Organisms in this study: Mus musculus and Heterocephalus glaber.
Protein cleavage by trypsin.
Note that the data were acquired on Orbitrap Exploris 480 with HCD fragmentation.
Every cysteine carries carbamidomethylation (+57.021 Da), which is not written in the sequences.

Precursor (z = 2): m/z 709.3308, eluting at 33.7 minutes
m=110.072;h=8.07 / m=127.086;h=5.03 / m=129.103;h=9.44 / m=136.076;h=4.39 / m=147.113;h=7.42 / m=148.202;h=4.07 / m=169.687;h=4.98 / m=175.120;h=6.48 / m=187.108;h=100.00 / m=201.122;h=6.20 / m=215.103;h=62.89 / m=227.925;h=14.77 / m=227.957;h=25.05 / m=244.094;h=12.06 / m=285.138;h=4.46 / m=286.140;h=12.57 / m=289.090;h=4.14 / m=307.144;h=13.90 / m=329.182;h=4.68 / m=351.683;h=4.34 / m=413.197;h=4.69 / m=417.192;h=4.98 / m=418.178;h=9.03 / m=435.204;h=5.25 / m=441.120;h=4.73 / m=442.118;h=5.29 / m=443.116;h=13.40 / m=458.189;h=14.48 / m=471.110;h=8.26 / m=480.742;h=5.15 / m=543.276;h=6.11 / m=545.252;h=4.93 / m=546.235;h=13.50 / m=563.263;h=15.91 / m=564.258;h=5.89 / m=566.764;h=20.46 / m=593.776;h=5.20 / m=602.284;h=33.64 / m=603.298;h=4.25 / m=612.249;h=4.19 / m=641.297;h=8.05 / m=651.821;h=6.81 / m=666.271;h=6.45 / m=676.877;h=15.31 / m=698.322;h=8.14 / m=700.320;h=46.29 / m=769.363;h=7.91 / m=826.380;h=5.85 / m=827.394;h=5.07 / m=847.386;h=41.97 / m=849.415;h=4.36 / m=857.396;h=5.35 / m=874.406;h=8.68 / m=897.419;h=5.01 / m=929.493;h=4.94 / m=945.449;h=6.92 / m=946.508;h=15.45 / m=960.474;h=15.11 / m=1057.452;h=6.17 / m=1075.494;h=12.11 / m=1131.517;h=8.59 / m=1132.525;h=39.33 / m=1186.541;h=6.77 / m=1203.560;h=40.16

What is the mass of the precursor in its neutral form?
Subtract 1.00728 from the m/z and multiply the result by 2: 1416.647 Da.

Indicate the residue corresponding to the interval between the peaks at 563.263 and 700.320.
The spacing comes out at 137.057. That corresponds to histidine (H), residue mass 137.059.

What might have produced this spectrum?
DVAGDIFHQQCK
How sure: 99%

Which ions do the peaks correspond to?
immonium H 110.07, y1-H2O+ 129.10, y1+ 147.11, a2+ 187.11, b2+ 215.10, internal-AGD 244.09, b3+ 286.14, y2+ 307.14, internal-FHQ 413.20, y3-H2O+ 417.19, y3-NH3+ 418.18, y3+ 435.20, b5+ 458.19, y7++ 480.74, y4-H2O+ 545.25, y4-NH3+ 546.24, y4+ 563.26, y9++ 566.76, y10-NH3++ 593.78, y10++ 602.28, y11++ 651.82, y5+ 700.32, y6+ 847.39, y7+ 960.47, y8+ 1075.49, y9+ 1132.53, y10-NH3+ 1186.54, y10+ 1203.56

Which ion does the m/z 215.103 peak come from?
The annotation at m/z 215.103 is b2+, which stands for the first 2 residues (DV), charge 1+.

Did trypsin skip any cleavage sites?
No missed cleavages.

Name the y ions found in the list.
y1, y2, y3, y4, y5, y6, y7, y8, y9, y10 and y11.

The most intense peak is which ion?
Peak at m/z 187.108, assigned a2+: the first 2 residues (DV), charge 1+, minus CO.